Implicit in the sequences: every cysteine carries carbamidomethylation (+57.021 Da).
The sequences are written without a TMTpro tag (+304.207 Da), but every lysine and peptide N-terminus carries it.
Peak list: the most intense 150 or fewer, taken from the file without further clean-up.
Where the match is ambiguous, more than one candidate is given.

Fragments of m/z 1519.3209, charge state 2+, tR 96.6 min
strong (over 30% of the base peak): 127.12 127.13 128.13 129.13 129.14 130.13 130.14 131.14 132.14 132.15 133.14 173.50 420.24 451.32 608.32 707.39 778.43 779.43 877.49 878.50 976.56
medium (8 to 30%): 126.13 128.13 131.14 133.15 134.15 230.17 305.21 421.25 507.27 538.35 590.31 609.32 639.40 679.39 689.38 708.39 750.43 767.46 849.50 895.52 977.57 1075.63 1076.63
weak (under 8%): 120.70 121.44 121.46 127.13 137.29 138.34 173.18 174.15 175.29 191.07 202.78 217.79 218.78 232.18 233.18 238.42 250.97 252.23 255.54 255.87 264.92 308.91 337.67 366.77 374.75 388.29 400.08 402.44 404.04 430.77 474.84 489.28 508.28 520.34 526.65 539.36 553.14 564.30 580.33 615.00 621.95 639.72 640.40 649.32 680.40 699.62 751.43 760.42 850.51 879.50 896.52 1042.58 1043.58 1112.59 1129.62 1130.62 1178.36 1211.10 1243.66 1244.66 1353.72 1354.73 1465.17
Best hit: DSTVAVVVYDITNLNSFQQTSK
How sure: almost certain
Lower-ranked matches: none
Modifications: only the fixed ones; Chemical formula: C122[13C]14H219N29[15N]4O44; Monoisotopic mass: 3036.6265 Da; Intensity explained: 88%; Bonds covered: 17 of 21; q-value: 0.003; Protein: RAB6B, member RAS oncogene family (Rab6b, A0ABK0LP34); Location: 85-106
Fragment annotation:
tag reporter	126.13
tag reporter	127.12
tag reporter	127.13
tag reporter	127.13
tag reporter	128.13
tag reporter	128.13
tag reporter	129.13
tag reporter	129.14
tag reporter	130.13
tag reporter	130.14
tag reporter	131.14
tag reporter	131.14
tag reporter	132.14
tag reporter	132.15
tag reporter	133.14
tag reporter	133.15
tag reporter	134.15
intact tag	305.21
b1	420.24
b1 isotope	421.25
y1	451.32
b2	507.27
b2 isotope	508.28
y2-H2O	520.34
y2	538.35
y2 isotope	539.36
a3	580.33
b3-H2O	590.31
b3	608.32
b3 isotope	609.32
y3	639.40
y3 isotope	640.40
a4	679.39
a4 isotope	680.40
b4-H2O	689.38
b4	707.39
b4 isotope	708.39
y4-NH3	750.43
y4-NH3 isotope	751.43
b5-H2O	760.42
y4	767.46
b5	778.43
b5 isotope	779.43
a6	849.50
a6 isotope	850.51
b6	877.49
b6 isotope	878.50
b6 2nd isotope	879.50
y5	895.52
y5 isotope	896.52
b7	976.56
b7 isotope	977.57
y6	1042.58
y6 isotope	1043.58
b8	1075.63
b8 isotope	1076.63
y7-NH3	1112.59
y7	1129.62
y7 isotope	1130.62
y8	1243.66
y8 isotope	1244.66
b10	1353.72
b10 isotope	1354.73

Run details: Sample origin: Rattus norvegicus. Conditions of this sample: material: whole brain. Digest: trypsin. Instrument used: Orbitrap Fusion. Fragmentation used: HCD.